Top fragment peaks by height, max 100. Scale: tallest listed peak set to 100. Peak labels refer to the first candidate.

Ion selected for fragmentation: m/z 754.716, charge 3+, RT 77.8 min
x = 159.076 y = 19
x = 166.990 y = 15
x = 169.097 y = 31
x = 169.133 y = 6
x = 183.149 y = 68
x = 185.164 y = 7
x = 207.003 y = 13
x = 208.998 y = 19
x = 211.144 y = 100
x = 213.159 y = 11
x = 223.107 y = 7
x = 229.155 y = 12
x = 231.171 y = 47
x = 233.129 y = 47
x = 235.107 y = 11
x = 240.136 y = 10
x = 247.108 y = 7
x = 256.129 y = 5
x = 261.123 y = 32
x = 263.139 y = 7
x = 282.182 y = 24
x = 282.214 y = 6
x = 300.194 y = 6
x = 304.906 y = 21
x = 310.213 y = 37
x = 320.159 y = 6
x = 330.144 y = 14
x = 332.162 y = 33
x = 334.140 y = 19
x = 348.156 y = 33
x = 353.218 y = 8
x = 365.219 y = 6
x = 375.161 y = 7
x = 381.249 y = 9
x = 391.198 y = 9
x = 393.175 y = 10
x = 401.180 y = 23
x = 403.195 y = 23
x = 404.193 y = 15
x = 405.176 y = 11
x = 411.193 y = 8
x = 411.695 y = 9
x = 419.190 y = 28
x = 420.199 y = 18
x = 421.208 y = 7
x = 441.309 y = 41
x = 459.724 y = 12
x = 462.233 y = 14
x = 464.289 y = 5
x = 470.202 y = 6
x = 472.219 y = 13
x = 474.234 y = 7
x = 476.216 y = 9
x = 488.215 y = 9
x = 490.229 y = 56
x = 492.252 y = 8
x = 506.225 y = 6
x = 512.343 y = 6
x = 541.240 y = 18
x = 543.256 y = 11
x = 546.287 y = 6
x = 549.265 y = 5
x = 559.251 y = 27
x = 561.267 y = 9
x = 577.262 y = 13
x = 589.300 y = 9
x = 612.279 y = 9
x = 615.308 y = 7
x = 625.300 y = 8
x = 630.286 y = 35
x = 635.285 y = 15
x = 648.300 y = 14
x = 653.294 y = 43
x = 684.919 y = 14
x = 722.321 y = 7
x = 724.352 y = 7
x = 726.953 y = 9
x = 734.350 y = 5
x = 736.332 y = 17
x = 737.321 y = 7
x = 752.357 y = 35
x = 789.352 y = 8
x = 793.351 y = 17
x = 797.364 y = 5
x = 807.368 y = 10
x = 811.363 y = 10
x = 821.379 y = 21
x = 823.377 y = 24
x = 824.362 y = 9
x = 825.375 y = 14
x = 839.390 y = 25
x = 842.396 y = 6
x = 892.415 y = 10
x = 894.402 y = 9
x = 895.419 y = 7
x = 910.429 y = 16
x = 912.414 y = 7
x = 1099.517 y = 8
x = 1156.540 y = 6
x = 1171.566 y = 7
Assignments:
internal-PYSAA: 490.229
y2+: 231.171
internal-PYSAAY: 653.294
y4+: 441.309
internal-PLV: 310.213
b7-H2O+: 630.286
internal-APY: 332.162
internal-PYS: 348.156
b4+: 419.190
b6-H2O+: 559.251
internal-APL: 282.182
b4-H2O+: 401.180
internal-PYAA: 403.195
b2+: 159.076
b8-H2O+: 793.351
b9+: 910.429
internal-PYS-H2O: 330.144
b7+: 648.300
b6+: 577.262
y2-H2O+: 213.159
internal-YSAA: 393.175
b8+: 811.363
b9-H2O+: 892.415
internal-APLV: 381.249
b5-H2O+: 488.215
a4+: 391.198
internal-AYVS: 421.208
y5+: 512.343
b5+: 506.225
a6+: 549.265
b3+: 256.129
What it could be:
  SAPYSAAYVSPYAASYTAPLVL - confident
PTMs: none | Chemical formula: C107H156N22O32 | Share of listed intensity explained: 40% | Source protein: Uncharacterized protein (HERILL_LOCUS5702, A0A7R8UKU2) | Species: Hermetia illucens | Observed mass: 2261.126 Da

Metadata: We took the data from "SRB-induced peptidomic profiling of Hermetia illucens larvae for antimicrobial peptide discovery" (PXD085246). Sample: Hermetia illucens. Recorded for this sample: material: whole larvae; time: fifth-instar larvae, 24 h after challenge; treatment: untreated control; extract: 8 M urea lysate, ultrafiltration filtrate (peptides). The peptides under study were measured in the absence of a protease digestion step. The mass spectrometer used was Q Exactive HF-X, with HCD as the fragmentation method.